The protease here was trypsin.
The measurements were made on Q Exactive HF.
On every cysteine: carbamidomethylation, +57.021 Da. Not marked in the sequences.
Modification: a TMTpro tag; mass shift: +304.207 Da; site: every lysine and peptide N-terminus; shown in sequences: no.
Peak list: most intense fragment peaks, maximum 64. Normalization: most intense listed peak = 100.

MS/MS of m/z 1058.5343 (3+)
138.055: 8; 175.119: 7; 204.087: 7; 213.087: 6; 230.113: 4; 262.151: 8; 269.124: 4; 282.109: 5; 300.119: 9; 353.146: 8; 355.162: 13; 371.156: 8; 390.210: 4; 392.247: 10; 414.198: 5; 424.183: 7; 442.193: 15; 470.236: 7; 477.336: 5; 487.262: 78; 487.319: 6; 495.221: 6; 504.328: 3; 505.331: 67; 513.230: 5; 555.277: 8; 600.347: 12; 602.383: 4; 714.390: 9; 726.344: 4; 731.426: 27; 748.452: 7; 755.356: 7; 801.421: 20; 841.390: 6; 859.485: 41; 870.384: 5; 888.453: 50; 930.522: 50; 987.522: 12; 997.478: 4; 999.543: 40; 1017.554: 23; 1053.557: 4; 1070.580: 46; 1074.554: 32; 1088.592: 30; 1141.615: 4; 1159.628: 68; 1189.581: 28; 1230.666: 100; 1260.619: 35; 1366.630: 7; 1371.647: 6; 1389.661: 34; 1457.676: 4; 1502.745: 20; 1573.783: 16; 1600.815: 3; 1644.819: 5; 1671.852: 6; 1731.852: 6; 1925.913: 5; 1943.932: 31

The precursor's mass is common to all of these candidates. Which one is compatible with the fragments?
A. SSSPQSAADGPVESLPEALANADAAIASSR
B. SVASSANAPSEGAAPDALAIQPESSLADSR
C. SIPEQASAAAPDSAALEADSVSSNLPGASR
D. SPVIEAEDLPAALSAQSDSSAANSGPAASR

Answer: C, SIPEQASAAAPDSAALEADSVSSNLPGASR. Count of matched b and y ions: 6 for A, 3 for B, 30 for C and 3 for D.

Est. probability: 0.99
Fragment annotation:
| m/z | ion |
|---|---|
| 175.12 | y1+ |
| 213.09 | int. PD |
| 230.11 | int. ASA |
| 262.15 | y2+ |
| 282.11 | int. PDS-H2O |
| 300.12 | int. PDS |
| 355.16 | int. PEQ |
| 371.16 | int. APDS |
| 390.21 | y4+ |
| 392.25 | b1+ |
| 442.19 | int. PDSAA |
| 470.24 | y5-NH3+ |
| 477.34 | a2+ |
| 487.26 | y5+ |
| 487.32 | b2-H2O+ |
| 505.33 | b2+ |
| 513.23 | int. PEQAS |
| 555.28 | int. PDSAAL |
| 600.35 | y6+ |
| 602.38 | b3+ |
| 714.39 | y7+ |
| 731.43 | b4+ |
| 801.42 | y8+ |
| 859.49 | b5+ |
| 888.45 | y9+ |
| 930.52 | b6+ |
| 987.52 | y10+ |
| 999.54 | b7-H2O+ |
| 1017.55 | b7+ |
| 1070.58 | b8-H2O+ |
| 1074.55 | y11+ |
| 1088.59 | b8+ |
| 1141.62 | b9-H2O+ |
| 1159.63 | b9+ |
| 1189.58 | y12+ |
| 1230.67 | b10+ |
| 1260.62 | y13+ |
| 1371.65 | y14-H2O+ |
| 1389.66 | y14+ |
| 1502.75 | y15+ |
| 1573.78 | y16+ |
| 1600.82 | b14+ |
| 1644.82 | y17+ |
| 1671.85 | b15+ |
| 1731.85 | y18+ |
| 1925.91 | y20-H2O+ |
| 1943.93 | y20+ |